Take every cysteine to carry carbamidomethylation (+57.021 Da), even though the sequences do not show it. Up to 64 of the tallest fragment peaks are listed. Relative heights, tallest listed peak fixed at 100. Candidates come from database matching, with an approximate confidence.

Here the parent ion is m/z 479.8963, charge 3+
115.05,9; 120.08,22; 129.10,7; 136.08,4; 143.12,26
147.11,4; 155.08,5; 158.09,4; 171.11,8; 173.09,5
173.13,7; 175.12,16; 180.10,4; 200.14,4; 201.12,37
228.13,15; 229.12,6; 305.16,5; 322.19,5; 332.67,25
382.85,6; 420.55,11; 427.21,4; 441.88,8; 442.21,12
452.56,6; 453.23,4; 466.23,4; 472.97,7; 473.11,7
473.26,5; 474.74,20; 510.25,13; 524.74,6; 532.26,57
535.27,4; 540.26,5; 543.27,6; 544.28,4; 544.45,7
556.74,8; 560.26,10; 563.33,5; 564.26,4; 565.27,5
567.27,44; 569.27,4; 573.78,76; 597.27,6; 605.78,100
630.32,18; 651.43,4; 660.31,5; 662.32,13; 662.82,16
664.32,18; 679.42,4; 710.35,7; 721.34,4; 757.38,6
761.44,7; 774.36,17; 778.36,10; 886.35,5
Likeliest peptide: GGLM(ox)DR(me)GGPGGMFR
Match confidence: near certain
Modified residues: oxidation on M4 and methylation on R6
Backbone bonds with an ion: 12 of 13
Protein match: RNA-binding protein EWS (EWSR1, Q01844)
Species: Homo sapiens
Observed mass: 1436.667 Da
Residues whose order the peaks leave open: none
Peak annotations:
115.05,9 <b2+>; 120.08,22 <F immonium>; 129.10,7 <?>; 136.08,4 <?>; 143.12,26 <GL-CO internal>
147.11,4 <?>; 155.08,5 <GP internal>; 158.09,4 <y1-NH3+>; 171.11,8 <GL internal>; 173.09,5 <?>
173.13,7 <?>; 175.12,16 <y1+>; 180.10,4 <?>; 200.14,4 <a3+>; 201.12,37 <?>
228.13,15 <b3+>; 229.12,6 <?>; 305.16,5 <y2-NH3+>; 322.19,5 <y2+>; 332.67,25 <y6++>
382.85,6 <?>; 420.55,11 <?>; 427.21,4 <b9-H2O++>; 441.88,8 <y12+++>; 442.21,12 <y12+++ iso1>
452.56,6 <?>; 453.23,4 <y3+>; 466.23,4 <y9-NH3++>; 472.97,7 <?>; 473.11,7 <?>
473.26,5 <?>; 474.74,20 <y9++>; 510.25,13 <y4+>; 524.74,6 <?>; 532.26,57 <y10++>
535.27,4 <?>; 540.26,5 <?>; 543.27,6 <?>; 544.28,4 <?>; 544.45,7 <?>
556.74,8 <?>; 560.26,10 <?>; 563.33,5 <?>; 564.26,4 <?>; 565.27,5 <?>
567.27,44 <y5+>; 569.27,4 <?>; 573.78,76 <y11-CH4SO++>; 597.27,6 <y11-NH3++>; 605.78,100 <y11++>
630.32,18 <y12-CH4SO++>; 651.43,4 <?>; 660.31,5 <b6+>; 662.32,13 <y12++>; 662.82,16 <y12++ iso1>
664.32,18 <y6+>; 679.42,4 <?>; 710.35,7 <b8-CH4SO+>; 721.34,4 <y7+>; 757.38,6 <?>
761.44,7 <?>; 774.36,17 <b8+>; 778.36,10 <y8+>; 886.35,5 <?>

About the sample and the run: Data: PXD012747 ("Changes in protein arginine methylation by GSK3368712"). Organism(s): Homo sapiens. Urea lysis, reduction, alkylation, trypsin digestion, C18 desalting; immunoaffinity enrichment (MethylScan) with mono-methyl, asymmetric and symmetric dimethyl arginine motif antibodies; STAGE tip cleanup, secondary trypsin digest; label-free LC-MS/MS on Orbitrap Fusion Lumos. The digest was prepared with trypsin. How were the ions fragmented? By HCD.